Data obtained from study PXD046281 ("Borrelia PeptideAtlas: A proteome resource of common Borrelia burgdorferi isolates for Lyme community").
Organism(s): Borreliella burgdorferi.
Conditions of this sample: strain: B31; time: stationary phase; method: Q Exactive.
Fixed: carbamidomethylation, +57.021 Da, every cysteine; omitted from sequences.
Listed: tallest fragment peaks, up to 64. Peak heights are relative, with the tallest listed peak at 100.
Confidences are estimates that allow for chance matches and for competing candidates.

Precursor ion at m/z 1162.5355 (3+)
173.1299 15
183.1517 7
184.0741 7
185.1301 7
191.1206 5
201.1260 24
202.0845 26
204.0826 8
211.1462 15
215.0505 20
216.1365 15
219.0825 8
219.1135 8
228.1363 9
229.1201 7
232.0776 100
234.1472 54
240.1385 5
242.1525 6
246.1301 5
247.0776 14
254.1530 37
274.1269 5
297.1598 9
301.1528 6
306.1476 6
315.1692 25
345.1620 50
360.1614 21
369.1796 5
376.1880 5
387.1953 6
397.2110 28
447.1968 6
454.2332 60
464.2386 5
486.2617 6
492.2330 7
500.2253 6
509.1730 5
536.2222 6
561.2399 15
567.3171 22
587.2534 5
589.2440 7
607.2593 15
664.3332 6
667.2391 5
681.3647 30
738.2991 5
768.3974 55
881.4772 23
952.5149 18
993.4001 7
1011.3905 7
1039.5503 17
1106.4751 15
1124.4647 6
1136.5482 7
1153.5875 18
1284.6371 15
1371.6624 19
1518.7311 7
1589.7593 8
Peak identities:
234.1472  y2
397.2110  y3
454.2332  y4
567.3171  y5
681.3647  y6
768.3974  y7
881.4772  y8
952.5149  y9
1039.5503  y10
1153.5875  y11
1284.6371  y12
1371.6624  y13
1518.7311  y14
1589.7593  y15
232.0776  b2
345.1620  b3
492.2330  b4
607.2593  b5
738.2991  b6
1011.3905  b9
1124.4647  b10
216.1365  y2-H2O
664.3332  y6-NH3
376.1880  y7-NH3^2
1136.5482  y11-NH3
589.2440  b5-H2O
993.4001  b9-H2O
1106.4751  b10-H2O
204.0826  a2
464.2386  a4
173.1299  internal SI-CO
184.0741  internal NS-H2O
185.1301  internal IA
191.1206  internal AF-CO
201.1260  internal SI
202.0845  internal NS
219.0825  internal SM
219.1135  internal AF
228.1363  internal NL
229.1201  internal DI
246.1301  internal CI-CO
247.0776  internal DM
274.1269  internal CI
297.1598  internal NSI-H2O
301.1528  internal VNS
306.1476  internal AFS
315.1692  internal NSI
360.1614  internal IMD
387.1953  internal DGTL
447.1968  internal SIMD
509.1730  internal FDMD
536.2222  internal CIFD
Ranking: {"ACIFDMDGTLVNSIMDIAFSMNSALSNLGYSK": "confident"}
Mods: only the fixed ones
Intensity explained: 87%
Cleavages seen: 21 of 31
Residues the ladder does not order: A1-C2, D7-T9, V11-I17, S31-K32